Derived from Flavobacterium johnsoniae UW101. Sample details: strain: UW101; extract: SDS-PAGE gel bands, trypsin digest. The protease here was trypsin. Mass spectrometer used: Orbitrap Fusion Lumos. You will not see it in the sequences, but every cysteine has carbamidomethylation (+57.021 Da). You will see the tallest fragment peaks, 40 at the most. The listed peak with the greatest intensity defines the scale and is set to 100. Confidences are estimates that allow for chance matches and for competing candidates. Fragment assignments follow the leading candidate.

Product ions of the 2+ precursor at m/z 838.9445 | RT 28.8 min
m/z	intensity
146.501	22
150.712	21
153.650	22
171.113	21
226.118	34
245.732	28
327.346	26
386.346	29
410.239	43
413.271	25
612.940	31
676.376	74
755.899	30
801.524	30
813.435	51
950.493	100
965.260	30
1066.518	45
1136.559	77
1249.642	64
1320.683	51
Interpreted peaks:
y6	676.376
y7	813.435
y8	950.493
y10	1136.559
y11	1249.642
y12	1320.683
b3-H2O	226.118
b5-H2O	410.239
Best hit: AATIALADHHGPAYLR
Assignment confidence: 0.90
Modifications: none
Error: -3.0 ppm
Matched intensity: 58%
Bond coverage: 6 of 15
Residues whose order the peaks leave open: A1-I4, A7-D8, G11-R16